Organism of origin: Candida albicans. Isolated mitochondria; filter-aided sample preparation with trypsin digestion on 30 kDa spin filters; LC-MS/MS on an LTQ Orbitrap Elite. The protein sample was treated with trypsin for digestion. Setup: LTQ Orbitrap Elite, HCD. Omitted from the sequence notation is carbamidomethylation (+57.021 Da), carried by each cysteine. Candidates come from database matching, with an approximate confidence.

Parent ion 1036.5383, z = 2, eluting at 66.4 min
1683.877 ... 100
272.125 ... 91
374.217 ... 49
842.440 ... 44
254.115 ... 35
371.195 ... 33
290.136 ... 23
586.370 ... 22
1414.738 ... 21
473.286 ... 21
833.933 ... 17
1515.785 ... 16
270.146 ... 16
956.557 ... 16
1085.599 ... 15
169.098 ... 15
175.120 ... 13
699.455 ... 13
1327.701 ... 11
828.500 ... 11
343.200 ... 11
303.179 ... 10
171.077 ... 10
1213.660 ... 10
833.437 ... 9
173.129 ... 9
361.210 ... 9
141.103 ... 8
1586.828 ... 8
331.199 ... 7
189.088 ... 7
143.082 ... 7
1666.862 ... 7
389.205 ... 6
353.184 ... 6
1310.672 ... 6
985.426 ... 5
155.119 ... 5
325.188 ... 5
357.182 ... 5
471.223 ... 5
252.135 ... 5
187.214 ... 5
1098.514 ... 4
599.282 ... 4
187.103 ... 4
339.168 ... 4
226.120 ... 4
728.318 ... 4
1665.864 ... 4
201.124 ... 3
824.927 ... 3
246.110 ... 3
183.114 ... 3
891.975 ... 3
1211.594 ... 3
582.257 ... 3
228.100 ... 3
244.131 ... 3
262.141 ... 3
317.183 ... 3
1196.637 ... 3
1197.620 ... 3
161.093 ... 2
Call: TSTVPATSNQEQEILVAQR
Conf.: almost certain, 99%
Modified residues: none; Molecular formula: C86H146N26O33; Calculated monoisotopic mass: 2071.0546 Da; Matched intensity: 84%; Peptide ends: one end was not made by the enzyme
Peak annotations: internal PA-CO (141.103), a2+ (161.093), internal PA (169.098), b2-H2O+ (171.077), internal TV-CO (173.129), y1+ (175.120), internal TV-H2O (183.114), b2+ (189.088), internal TV (201.124), internal PAT-H2O (252.135), a3+ (262.141), internal PAT (270.146), b3-H2O+ (272.125), b3+ (290.136), y2+ (303.179), internal PATS (357.182), a4+ (361.210), b4-H2O+ (371.195), y3+ (374.217), b4+ (389.205), internal PATSN (471.223), y4+ (473.286), y5+ (586.370), internal PATSNQ (599.282), y6+ (699.455), y7+ (828.500), y15-H2O++ (833.437), y15-NH3++ (833.933), y15++ (842.440), y16++ (891.975), y8+ (956.557), y9+ (1085.599), b11-H2O+ (1098.514), y10-NH3+ (1196.637), y10+ (1213.660), y11-NH3+ (1310.672), y11+ (1327.701), y12+ (1414.738), y13+ (1515.785), y14+ (1586.828), y15-H2O+ (1665.864), y15-NH3+ (1666.862), y15+ (1683.877)